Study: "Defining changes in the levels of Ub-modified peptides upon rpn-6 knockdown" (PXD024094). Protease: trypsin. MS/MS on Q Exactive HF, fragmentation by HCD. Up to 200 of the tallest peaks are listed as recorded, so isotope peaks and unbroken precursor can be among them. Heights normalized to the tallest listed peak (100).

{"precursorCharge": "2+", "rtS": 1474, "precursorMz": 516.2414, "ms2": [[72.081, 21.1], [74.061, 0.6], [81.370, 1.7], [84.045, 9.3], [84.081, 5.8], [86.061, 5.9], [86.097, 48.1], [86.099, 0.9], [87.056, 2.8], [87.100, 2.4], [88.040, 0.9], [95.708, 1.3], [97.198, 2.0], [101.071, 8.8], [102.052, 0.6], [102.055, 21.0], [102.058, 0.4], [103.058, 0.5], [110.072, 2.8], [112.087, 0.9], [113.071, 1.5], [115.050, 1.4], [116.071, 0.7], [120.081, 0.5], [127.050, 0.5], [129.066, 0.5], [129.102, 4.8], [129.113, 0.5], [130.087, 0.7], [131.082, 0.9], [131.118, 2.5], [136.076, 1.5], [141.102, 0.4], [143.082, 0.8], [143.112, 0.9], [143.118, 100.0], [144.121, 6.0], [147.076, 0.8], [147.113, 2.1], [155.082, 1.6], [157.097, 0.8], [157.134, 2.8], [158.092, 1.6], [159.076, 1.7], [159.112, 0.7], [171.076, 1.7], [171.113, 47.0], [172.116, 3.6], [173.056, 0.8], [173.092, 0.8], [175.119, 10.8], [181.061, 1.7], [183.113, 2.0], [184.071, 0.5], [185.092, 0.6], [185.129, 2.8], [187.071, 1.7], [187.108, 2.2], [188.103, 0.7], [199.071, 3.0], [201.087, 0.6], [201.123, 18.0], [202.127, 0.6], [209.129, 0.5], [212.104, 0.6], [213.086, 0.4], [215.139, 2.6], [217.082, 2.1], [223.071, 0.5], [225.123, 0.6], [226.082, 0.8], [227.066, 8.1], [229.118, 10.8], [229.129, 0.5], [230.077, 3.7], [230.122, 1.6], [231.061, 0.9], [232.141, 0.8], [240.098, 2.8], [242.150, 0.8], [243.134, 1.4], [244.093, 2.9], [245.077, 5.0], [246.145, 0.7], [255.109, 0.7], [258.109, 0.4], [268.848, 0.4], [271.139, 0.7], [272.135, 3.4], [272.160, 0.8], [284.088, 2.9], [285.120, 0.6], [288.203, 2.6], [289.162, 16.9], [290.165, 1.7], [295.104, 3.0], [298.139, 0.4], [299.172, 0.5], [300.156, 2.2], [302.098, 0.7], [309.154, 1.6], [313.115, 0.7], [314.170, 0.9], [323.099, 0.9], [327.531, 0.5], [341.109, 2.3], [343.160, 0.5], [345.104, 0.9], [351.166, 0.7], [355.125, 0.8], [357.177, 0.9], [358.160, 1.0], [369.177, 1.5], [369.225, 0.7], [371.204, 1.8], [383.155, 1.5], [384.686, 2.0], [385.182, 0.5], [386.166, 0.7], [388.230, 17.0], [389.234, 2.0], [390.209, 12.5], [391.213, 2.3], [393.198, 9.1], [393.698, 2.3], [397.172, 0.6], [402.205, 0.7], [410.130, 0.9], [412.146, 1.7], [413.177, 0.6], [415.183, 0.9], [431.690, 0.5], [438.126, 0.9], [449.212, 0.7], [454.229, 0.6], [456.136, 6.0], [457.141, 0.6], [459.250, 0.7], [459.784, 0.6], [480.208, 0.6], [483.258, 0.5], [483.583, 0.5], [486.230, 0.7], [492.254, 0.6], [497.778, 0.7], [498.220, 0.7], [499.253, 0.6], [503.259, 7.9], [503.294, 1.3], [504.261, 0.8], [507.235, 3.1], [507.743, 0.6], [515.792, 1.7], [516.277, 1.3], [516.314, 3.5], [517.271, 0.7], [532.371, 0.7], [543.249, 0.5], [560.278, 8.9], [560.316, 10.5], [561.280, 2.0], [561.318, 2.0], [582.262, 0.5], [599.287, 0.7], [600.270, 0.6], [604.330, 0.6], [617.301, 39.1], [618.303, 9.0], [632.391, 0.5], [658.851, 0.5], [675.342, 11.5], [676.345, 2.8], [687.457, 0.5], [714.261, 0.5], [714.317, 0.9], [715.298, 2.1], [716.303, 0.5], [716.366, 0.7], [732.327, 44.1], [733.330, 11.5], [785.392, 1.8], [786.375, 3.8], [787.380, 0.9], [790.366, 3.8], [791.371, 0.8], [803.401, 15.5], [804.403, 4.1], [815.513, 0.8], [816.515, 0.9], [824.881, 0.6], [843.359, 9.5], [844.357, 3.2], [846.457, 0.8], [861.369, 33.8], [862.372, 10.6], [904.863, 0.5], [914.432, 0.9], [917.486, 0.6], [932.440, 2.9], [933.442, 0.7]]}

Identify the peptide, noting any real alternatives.
1) GLEDGGDVNR: almost certain

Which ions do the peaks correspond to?
72.081 [immonium V] | 84.045 [immonium E-18] | 86.097 [immonium L/I] | 87.056 [immonium N] | 87.100 [immonium L/I isotope] | 88.040 [immonium D] | 102.055 [immonium E] | 103.058 [immonium E isotope] | 112.087 [immonium R-17] | 115.050 [internal-GG] | 129.113 [immonium R] | 143.118 [a2] | 144.121 [a2 isotope] | 158.092 [y1-17] | 171.113 [b2] | 172.116 [b2 isotope] | 173.056 [internal-DG] | 175.119 [y1] | 215.139 [internal-LE-28] | 217.082 [internal-ED-28] | 225.123 [internal-LE-18] | 227.066 [internal-ED-18] | 230.077 [internal-DGG] | 243.134 [internal-LE] | 245.077 [internal-ED] | 272.135 [y2-17] | 272.160 [a3] | 284.088 [internal-EDG-18] | 289.162 [y2] | 290.165 [y2 isotope] | 300.156 [b3] | 302.098 [internal-EDG] | 309.154 [y6^2+] | 345.104 [internal-DGGD] | 358.160 [internal-LED] | 371.204 [y3-17] | 386.166 [internal-GDVN] | 388.230 [y3] | 389.234 [y3 isotope] | 397.172 [b4-18] | 415.183 [b4] | 486.230 [y4-17] | 503.259 [y4] | 504.261 [y4 isotope] | 507.235 [precursor-18^2+] | 543.249 [y5-17] | 560.278 [y5] | 561.280 [y5 isotope] | 599.287 [y6-18] | 600.270 [y6-17] | 617.301 [y6] | 618.303 [y6 isotope] | 714.317 [y7-18] | 715.298 [y7-17] | 716.303 [y7-17 isotope] | 732.327 [y7] | 733.330 [y7 isotope] | 843.359 [y8-18] | 844.357 [y8-18 isotope] | 861.369 [y8] | 862.372 [y8 isotope]

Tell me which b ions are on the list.
b2, b3 and b4.

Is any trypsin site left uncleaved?
There are none.

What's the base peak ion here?
At m/z 143.118: a2, corresponding to the first 2 residues (GL), charge 1+, minus CO.

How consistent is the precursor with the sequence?
A theoretical m/z of 516.2413 puts the error at +0.3 ppm.